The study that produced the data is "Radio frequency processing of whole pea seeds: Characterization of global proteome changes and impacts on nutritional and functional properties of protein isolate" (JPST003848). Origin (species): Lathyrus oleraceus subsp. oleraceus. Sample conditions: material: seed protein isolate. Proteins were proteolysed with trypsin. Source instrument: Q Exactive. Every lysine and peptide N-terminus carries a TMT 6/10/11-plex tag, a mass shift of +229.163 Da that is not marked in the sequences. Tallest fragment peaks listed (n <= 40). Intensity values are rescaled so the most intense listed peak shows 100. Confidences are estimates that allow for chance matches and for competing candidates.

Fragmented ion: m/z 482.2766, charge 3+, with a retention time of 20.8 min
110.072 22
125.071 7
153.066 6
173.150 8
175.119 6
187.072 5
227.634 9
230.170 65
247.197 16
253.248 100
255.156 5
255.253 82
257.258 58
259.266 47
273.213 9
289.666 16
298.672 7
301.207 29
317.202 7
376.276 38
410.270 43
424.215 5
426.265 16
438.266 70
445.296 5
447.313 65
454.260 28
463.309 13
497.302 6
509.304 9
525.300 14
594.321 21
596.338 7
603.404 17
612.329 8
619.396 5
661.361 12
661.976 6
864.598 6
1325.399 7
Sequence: AH(+15.99)ASTEGVAK (0.70)
Annotation:
110.072 22 immonium H
125.071 7 ?
153.066 6 ?
173.150 8 ?
175.119 6 ?
187.072 5 ?
227.634 9 b2^2+
230.170 65 tag ion
247.197 16 ?
253.248 100 ?
255.156 5 ?
255.253 82 ?
257.258 58 ?
259.266 47 ?
273.213 9 a1
289.666 16 ?
298.672 7 ?
301.207 29 b1
317.202 7 ?
376.276 38 y1
410.270 43 ?
424.215 5 ?
426.265 16 a2
438.266 70 ?
445.296 5 ?
447.313 65 y2
454.260 28 b2
463.309 13 ?
497.302 6 a3
509.304 9 ?
525.300 14 b3
594.321 21 b4-H2O
596.338 7 ?
603.404 17 y4
612.329 8 b4
619.396 5 ?
661.361 12 ?
661.976 6 ?
864.598 6 ?
1325.399 7 ?